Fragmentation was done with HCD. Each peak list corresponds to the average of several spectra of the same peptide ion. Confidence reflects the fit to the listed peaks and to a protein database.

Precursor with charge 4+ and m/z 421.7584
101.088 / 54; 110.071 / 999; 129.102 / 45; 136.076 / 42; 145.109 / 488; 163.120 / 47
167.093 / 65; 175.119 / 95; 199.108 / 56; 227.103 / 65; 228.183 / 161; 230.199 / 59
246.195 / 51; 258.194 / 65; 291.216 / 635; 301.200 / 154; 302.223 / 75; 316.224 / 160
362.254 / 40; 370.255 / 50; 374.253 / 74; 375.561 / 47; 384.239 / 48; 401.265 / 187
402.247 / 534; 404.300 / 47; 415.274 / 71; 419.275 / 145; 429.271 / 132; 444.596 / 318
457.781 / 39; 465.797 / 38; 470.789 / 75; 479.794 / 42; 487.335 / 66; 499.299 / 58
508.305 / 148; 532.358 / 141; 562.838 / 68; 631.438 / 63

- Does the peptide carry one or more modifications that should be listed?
  Yes, it bears an iTRAQ 4-plex tag on the N-terminus, an iTRAQ 4-plex tag on K3 and an iTRAQ 4-plex tag on K11.

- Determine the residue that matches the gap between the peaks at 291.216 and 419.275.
  Gap of 128.059 observed, consistent with residue mass 128.059 for glutamine (Q).

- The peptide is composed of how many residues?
  The peptide is 11 residues long.

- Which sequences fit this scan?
  (+144.10)-LTK(+144.10)PETGHLQK(+144.10) [firm]

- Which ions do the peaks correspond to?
  imm. H at 110.071, intact tag at 145.109, int PE-CO at 199.108, int PE at 227.103, a(1) at 230.199, b(1) at 258.194, y(1) at 291.216, b(3)++ at 316.224, int K(+144.10)P at 370.255, int TK(+144.10) at 374.253, y(2)-H2O at 401.265, y(2)-NH3 at 402.247, y(2) at 419.275, b(5)++ at 429.271, b(6)-H2O++ at 470.789, b(6)++ at 479.794, b(7)-H2O++ at 499.299, b(7)++ at 508.305, y(3) at 532.358, b(3) at 631.438

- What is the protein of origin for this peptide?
  Large ribosomal subunit protein uL3c (RPL3A, Q9SKX4), residues 115 to 125.

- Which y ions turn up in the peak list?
  y1, y2 and y3.

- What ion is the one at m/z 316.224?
  The peak at m/z 316.224 belongs to b(3)++, i.e. the first 3 residues (LTK), charge 2+.

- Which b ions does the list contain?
  b1, b3, b5, b6 and b7.